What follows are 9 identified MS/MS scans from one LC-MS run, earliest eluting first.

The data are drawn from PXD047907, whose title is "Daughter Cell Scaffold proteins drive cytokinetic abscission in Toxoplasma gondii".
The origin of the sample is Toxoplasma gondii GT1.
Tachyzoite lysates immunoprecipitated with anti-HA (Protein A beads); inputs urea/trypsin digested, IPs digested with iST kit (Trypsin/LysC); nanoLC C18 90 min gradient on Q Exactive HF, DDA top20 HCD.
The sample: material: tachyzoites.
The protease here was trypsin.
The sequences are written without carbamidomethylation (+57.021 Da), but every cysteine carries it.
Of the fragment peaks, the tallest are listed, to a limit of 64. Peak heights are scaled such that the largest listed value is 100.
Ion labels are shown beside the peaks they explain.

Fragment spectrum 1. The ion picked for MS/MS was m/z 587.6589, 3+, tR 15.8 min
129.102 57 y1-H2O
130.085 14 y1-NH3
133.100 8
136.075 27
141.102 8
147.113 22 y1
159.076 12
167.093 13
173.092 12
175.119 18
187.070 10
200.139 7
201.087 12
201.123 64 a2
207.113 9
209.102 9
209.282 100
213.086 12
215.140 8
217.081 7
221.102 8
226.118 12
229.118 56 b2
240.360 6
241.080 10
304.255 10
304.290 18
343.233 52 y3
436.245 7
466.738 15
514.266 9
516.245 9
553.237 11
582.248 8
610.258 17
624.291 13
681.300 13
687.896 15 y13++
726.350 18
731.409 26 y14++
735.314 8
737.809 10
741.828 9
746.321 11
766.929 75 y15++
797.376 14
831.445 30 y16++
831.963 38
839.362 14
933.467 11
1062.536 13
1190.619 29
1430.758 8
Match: VEASAQRPDAPPAKPVK (strong)
Modified residues: none | Precursor error: -1.8 ppm | Matched intensity: 40%

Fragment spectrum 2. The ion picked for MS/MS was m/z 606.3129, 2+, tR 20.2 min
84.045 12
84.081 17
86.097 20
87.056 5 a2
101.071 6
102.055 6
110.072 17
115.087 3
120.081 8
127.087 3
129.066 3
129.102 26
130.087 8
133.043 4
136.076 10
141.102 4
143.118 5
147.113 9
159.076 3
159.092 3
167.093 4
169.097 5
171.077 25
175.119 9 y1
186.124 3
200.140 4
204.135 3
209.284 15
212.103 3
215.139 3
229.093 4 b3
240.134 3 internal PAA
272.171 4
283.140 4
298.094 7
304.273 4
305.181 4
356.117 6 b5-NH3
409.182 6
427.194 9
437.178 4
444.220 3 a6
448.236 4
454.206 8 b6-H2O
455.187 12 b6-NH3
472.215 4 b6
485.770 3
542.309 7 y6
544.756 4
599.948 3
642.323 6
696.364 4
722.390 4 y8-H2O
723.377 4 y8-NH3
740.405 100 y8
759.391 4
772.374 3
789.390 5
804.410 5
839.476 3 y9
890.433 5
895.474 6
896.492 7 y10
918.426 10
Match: GGNSGVPTPAAAGR (strong)
Modified residues: none | Precursor error: +4.8 ppm | Matched intensity: 35%

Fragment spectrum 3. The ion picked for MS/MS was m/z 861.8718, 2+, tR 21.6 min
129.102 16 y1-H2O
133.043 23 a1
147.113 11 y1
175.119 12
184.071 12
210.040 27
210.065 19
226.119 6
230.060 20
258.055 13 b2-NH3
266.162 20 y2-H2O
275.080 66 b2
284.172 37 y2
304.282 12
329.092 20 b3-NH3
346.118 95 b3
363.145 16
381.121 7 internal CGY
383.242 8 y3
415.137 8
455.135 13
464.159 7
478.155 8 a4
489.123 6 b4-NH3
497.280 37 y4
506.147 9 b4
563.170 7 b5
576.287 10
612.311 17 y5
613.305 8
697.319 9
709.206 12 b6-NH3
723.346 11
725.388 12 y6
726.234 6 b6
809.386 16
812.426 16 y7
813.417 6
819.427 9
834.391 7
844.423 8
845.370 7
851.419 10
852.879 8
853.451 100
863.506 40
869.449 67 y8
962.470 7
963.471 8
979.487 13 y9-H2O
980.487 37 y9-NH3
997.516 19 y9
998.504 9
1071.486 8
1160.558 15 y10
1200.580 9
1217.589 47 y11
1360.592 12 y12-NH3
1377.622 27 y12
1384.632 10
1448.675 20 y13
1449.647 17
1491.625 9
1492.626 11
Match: CNACGYQGSLDNVHK (very strong)
Modified residues: only the fixed ones | Precursor error: +2.4 ppm | Matched intensity: 59%

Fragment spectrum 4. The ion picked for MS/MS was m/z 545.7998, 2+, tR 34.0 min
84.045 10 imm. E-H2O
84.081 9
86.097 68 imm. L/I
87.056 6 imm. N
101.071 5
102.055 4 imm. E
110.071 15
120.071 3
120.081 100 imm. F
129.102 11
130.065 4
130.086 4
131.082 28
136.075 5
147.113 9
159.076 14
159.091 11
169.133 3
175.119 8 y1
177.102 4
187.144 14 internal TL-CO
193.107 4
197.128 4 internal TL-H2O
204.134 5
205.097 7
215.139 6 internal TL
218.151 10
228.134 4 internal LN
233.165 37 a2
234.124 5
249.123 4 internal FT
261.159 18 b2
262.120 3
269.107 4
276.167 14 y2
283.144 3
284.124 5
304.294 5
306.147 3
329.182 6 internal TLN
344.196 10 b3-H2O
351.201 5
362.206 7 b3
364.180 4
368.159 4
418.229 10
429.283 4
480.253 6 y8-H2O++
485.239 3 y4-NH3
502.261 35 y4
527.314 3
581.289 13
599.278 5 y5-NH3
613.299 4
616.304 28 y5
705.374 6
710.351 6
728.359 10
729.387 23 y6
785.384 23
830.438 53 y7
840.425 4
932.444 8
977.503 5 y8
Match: LFTLNPETR (very strong)
Modified residues: none | Precursor error: +2.9 ppm | Matched intensity: 63%
Probable co-eluting peptide: SAFGFYAEAK, charge 2, m/z 545.76; its peaks: 147.113 [y1] | 159.076 [b2] | 218.151 [y2] | 306.147 [b3] | 418.229 [y4] | 581.289 [y5] | 728.359 [y6] | 785.384 [y7] | 932.444 [y8]

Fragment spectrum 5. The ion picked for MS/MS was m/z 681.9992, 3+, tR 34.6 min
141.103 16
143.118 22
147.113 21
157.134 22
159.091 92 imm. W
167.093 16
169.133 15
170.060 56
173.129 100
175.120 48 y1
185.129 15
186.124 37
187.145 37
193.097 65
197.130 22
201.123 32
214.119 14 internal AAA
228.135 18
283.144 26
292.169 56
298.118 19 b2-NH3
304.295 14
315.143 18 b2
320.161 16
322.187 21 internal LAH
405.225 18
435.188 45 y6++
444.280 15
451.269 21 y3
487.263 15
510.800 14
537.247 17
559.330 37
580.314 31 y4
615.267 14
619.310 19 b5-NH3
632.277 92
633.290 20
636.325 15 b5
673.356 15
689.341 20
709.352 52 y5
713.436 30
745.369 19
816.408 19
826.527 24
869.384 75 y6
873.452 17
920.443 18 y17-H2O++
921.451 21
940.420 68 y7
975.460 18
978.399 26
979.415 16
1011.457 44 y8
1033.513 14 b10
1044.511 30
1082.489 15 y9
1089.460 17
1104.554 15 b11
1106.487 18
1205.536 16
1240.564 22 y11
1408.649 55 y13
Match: WQLAHPAGTAAACEEYLR (very strong)
Modified residues: only the fixed ones | Precursor error: +6.1 ppm | Matched intensity: 39%

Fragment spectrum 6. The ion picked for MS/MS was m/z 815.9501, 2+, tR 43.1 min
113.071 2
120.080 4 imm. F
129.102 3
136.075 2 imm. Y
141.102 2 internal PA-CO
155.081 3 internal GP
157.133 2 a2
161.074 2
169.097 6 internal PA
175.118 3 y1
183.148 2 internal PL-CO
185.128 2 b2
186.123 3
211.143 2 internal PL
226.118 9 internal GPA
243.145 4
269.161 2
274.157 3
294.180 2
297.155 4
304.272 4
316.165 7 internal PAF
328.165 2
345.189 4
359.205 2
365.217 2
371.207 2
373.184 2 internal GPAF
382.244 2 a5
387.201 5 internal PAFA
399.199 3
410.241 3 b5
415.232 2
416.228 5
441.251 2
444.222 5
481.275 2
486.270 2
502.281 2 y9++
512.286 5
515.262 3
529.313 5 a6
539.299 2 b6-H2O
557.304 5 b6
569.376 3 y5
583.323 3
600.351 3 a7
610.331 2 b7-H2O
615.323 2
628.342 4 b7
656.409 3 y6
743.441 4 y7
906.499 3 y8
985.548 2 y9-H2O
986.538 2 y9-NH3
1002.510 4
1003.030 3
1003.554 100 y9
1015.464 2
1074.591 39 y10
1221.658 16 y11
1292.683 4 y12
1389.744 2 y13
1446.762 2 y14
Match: ALGPAFAPYSSPLLAR (very strong)
Modified residues: none | Precursor error: -1.4 ppm | Matched intensity: 76%

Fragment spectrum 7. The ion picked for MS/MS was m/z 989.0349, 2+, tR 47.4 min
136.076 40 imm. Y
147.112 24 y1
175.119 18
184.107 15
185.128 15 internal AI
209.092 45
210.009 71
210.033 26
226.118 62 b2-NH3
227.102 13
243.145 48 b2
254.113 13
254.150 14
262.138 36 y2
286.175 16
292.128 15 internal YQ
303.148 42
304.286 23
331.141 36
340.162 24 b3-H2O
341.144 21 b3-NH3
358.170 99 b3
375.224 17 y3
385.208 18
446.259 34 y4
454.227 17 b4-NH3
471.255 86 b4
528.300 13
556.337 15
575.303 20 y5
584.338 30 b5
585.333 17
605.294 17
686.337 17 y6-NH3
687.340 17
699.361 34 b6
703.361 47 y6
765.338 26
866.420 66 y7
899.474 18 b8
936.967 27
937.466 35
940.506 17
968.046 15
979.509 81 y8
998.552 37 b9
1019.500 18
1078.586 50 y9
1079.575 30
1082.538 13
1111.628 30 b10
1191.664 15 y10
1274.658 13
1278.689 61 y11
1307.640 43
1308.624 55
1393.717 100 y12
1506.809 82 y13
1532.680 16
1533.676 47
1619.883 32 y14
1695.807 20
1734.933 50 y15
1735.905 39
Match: NKDIIDSLVLYQEAIDK (very strong)
Modified residues: none | Precursor error: +4.4 ppm | Matched intensity: 61%

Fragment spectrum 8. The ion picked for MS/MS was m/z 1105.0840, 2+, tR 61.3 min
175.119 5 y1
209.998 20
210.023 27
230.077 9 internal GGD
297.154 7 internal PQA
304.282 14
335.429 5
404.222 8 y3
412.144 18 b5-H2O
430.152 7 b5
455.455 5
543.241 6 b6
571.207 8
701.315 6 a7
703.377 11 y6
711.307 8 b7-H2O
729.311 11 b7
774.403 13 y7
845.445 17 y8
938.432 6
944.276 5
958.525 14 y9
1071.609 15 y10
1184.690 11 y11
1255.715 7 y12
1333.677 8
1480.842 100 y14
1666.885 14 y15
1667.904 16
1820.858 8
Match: EAGGDIWPQALLLAAAIDQTR (very strong)
Modified residues: none | Precursor error: -0.2 ppm | Matched intensity: 70%

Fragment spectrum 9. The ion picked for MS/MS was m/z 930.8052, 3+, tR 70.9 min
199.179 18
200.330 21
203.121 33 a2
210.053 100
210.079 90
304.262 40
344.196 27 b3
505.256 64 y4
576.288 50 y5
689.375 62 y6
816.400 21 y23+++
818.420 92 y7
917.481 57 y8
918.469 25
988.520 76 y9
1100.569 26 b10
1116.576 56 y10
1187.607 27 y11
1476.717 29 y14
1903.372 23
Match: VMILATDGLWDVMSAAQAVEIAMQAR (strong)
Modified residues: none | Precursor error: +0.8 ppm | Matched intensity: 66%